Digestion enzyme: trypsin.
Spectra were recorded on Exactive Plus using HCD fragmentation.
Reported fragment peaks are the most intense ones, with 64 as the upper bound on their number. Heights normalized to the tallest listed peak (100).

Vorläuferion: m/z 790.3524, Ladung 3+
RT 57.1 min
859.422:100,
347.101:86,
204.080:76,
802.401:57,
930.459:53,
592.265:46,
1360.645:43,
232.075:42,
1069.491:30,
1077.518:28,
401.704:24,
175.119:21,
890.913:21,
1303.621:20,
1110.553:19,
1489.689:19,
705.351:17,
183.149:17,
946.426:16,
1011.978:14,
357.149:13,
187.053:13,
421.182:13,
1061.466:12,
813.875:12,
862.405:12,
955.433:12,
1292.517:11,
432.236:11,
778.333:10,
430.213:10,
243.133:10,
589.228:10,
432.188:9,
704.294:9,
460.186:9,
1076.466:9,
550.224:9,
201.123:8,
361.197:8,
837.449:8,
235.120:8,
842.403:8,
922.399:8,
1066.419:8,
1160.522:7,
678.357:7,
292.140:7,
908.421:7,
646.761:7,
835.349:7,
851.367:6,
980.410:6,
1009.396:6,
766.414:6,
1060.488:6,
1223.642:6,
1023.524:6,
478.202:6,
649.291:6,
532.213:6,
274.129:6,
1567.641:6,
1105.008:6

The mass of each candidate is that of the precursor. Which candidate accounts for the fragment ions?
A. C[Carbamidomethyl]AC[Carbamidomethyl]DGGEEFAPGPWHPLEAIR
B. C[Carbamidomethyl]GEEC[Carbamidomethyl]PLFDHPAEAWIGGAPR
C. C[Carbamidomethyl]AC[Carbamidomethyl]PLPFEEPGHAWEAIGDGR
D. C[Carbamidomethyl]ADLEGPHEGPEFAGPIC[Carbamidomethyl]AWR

Answer: D, C[Carbamidomethyl]ADLEGPHEGPEFAGPIC[Carbamidomethyl]AWR. Counting the matched b and y ions gives 4 for A, 4 for B, 4 for C and 30 for D.

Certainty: 0.99
Annotation: 175.119 = y1+ +R | 361.197 = y2+ +W | 432.236 = y3+ +A | 592.265 = y4+ +C[Carbamidomethyl] | 705.351 = y5+ +I | 802.401 = y6+ +P | 401.704 = y6++ | 859.422 = y7+ +G | 430.213 = y7++ | 930.459 = y8+ +A | 1077.518 = y9+ +F | 1303.621 = y11+ +PE | 1360.645 = y12+ +G | 1489.689 = y13+ +E | 813.875 = y14++ +H | 862.405 = y15++ +P | 890.913 = y16++ +G | 955.433 = y17++ +E | 1011.978 = y18++ +L | 1069.491 = y19++ +D | 1105.008 = y20++ +A | 232.075 = b2+ +C[Carbamidomethyl]A | 347.101 = b3+ +D | 460.186 = b4+ +L | 589.228 = b5+ +E | 1009.396 = b9+ | 1066.419 = b10+ +G | 1292.517 = b12+ +PE | 646.761 = b12++ | 1567.641 = b15+ +FAG | 842.403 = y7-NH3+ | 946.426 = y17-H2O++ | 204.080 = a2+ | 432.188 = a4+ | 235.120 = internal PH | 243.133 = internal LE | 292.140 = internal GPH | 421.182 = internal EGPH